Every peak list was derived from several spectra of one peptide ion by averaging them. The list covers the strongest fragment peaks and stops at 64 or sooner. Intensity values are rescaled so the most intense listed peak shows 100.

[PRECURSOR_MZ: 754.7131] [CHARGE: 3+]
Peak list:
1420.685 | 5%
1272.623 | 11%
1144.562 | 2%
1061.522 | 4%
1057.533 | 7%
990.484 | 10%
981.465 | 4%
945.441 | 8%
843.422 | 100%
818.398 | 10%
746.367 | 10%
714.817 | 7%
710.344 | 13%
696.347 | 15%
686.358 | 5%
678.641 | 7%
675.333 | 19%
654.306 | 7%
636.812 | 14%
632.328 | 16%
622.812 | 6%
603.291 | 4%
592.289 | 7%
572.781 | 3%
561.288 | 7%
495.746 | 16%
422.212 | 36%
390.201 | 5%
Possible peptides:
1. LSKEDLEEISGAFPAGEVAGSR | 90%
Monoisotopic mass: 2261.1176 Da | Intensity explained: 74%
Ion assignments:
y4: 390.201
y9(2+): 422.212
y10(2+): 495.746
b10(2+): 572.781
b11-H2O(2+): 592.289
y13(2+): 603.291
b12(2+): 636.812
y7: 675.333
b6: 686.358
b13(2+): 710.344
y8: 746.367
y9: 843.422
y10: 990.484
b9: 1057.533
y11: 1061.522
b10: 1144.562
b12: 1272.623

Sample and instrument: Taxonomy: Zea mays. Precursors were fragmented using CID.